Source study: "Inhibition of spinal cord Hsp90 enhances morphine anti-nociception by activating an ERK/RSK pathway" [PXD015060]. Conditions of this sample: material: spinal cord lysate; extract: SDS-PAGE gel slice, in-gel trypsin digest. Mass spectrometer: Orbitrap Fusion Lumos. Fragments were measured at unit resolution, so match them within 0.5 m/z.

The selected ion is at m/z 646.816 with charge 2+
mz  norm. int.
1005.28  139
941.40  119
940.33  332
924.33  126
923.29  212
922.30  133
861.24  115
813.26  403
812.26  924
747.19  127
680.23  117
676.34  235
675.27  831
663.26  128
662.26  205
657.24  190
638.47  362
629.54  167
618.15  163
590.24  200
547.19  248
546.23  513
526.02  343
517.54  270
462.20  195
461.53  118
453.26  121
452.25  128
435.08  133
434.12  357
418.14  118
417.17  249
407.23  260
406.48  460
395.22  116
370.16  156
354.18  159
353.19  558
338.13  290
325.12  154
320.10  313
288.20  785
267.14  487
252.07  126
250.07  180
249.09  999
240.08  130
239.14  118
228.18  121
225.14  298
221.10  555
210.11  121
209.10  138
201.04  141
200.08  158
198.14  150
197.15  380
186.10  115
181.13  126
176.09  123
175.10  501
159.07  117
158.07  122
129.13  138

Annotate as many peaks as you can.
175.10 -> y(1) +R | 288.20 -> y(2) +L | 417.17 -> y(3) +E | 546.23 -> y(4) +E | 675.27 -> y(5) +E | 338.13 -> y(5)(2+) | 812.26 -> y(6) +H | 940.33 -> y(7) +Q | 225.14 -> b(2) +(-nh3)-QL | 353.19 -> b(3) +Q | 618.15 -> b(5) +QH | 747.19 -> b(6) +E | 1005.28 -> b(8) +EE | 158.07 -> y(1)-NH3 | 657.24 -> y(5)-H2O | 197.15 -> a(2) | 325.12 -> a(3) | 354.18 -> b(3) 13C | 547.19 -> y(4) 13C | 676.34 -> y(5) 13C | 813.26 -> y(6) 13C | 941.40 -> y(7) 13C

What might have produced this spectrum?
(-nh3)-QLQQHEEELR (confidence 99%)

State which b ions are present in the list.
b2, b3, b5, b6 and b8.

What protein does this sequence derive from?
Small ribosomal subunit protein mS31 (Mrps31, Q61733), residues 169 to 178.